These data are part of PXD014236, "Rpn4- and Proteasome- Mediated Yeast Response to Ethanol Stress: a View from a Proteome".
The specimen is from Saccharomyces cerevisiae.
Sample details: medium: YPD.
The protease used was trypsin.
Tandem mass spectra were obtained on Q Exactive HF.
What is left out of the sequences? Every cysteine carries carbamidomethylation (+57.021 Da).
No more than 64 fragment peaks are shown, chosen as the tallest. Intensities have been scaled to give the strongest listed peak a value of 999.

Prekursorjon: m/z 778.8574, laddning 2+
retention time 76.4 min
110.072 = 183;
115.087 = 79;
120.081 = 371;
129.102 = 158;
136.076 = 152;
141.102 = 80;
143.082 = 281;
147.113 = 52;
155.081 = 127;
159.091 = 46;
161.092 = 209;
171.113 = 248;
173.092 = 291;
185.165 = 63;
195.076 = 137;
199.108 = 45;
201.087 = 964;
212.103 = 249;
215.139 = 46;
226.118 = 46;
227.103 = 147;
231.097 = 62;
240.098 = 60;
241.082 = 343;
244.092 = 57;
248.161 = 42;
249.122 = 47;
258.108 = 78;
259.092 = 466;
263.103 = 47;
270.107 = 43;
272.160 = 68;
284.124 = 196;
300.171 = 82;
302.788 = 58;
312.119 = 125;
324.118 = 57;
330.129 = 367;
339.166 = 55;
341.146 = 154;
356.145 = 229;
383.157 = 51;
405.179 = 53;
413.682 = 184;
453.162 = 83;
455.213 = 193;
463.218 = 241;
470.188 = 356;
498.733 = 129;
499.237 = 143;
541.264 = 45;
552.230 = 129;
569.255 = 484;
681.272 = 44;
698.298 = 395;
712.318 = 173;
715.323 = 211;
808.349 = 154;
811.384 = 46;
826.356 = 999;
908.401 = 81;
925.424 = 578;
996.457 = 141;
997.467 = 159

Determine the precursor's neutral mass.
1555.700 Da; that is (m/z − 1.00728) times 2.

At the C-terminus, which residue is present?
Alanine, i.e. A.

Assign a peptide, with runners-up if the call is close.
NPEEVEQVAEEAAAA
Certainty: 99%
Close rivals: none

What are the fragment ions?
y2 = 161.092; b2 = 212.103; b3 = 341.146; b4 = 470.188; b5 = 569.255; b6 = 698.298; b7 = 826.356; b8 = 925.424; b9 = 996.457; y2-18 = 143.082; b2-17 = 195.076; b3-17 = 324.118; b4-17 = 453.162; b5-17 = 552.230; b6-17 = 681.272; b7-18 = 808.349; b8-17 = 908.401; a5 = 541.264; int AEE-18 = 312.119; int AEE = 330.129; int PEE = 356.145; int PEEV = 455.213; int PEEVEQ = 712.318; b9 isotope = 997.467

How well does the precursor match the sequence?
Compared with the calculated m/z (778.8574), the error amounts to 0.0 ppm.

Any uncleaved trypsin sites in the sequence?
No site was missed.

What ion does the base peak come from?
It is b7 at m/z 826.356: the first 7 residues (NPEEVEQ), charge 1+.

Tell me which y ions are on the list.
y2.